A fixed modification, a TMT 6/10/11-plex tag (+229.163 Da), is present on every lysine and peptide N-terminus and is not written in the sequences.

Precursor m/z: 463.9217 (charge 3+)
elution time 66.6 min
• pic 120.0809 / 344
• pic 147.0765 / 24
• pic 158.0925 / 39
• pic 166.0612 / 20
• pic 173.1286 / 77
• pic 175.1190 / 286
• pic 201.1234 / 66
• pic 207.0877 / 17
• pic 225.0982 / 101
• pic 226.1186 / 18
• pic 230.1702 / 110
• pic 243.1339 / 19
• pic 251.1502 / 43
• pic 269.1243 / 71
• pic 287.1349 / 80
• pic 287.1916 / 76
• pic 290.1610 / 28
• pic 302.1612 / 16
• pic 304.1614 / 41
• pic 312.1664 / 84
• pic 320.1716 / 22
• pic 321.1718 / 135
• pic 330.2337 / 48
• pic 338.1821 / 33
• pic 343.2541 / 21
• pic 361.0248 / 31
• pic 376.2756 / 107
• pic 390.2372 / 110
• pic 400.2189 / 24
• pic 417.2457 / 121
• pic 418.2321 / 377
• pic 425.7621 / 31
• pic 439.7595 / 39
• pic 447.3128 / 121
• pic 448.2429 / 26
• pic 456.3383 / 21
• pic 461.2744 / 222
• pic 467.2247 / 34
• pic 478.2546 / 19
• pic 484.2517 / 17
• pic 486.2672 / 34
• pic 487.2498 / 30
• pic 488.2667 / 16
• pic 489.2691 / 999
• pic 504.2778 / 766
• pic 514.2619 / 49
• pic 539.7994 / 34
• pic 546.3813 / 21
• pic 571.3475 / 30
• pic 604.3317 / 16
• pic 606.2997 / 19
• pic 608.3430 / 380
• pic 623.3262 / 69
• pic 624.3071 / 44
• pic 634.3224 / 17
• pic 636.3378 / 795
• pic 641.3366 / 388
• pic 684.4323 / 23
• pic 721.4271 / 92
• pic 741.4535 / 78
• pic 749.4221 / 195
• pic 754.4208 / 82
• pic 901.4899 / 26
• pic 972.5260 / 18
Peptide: GMAFLHSLER
Conf.: almost certain
Modifications: only the fixed ones; Calculated monoisotopic mass: 1388.7437 Da; Matched intensity: 87%; Bonds covered: 9 of 9; Observed mass: 1388.743 Da; Order not fixed by the main ion series: none
Annotation: 489.2691 is b3; 636.3378 is b4; 504.2778 is y4; 641.3366 is y5; 608.3430 is a4; 418.2321 is b2; 120.0809 is immonium F; 175.1190 is y1; 461.2744 is a3; 749.4221 is b5; 321.1718 is y5(2+); 417.2457 is y3; 230.1702 is intact tag; 390.2372 is a2; 225.0982 is internal-HS; 721.4271 is a5; 312.1664 is y5-H2O(2+); 754.4208 is y6; 287.1349 is y2-NH3; 173.1286 is internal-SL-CO; 287.1916 is b1; 623.3262 is y5-H2O; 201.1234 is internal-SL; 624.3071 is y5-NH3; 251.1502 is internal-LH; 304.1614 is y2; 158.0925 is y1-NH3; 467.2247 is internal-HSLE; 486.2672 is y4-H2O; 338.1821 is internal-LHS; 487.2498 is y4-NH3; 901.4899 is y7; 400.2189 is b2-H2O; 320.1716 is internal-LHS-H2O; 243.1339 is internal-LE; 478.2546 is b7-H2O(2+); 972.5260 is y8; 207.0877 is internal-HS-H2O

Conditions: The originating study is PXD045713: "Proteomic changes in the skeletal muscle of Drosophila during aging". Organism of origin: Drosophila melanogaster. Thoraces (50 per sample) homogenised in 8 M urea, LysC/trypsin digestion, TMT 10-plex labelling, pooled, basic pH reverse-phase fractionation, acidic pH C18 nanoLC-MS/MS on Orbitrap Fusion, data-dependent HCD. Peptides were generated by digestion with trypsin. Fragmentation: HCD; instrument: Orbitrap Fusion.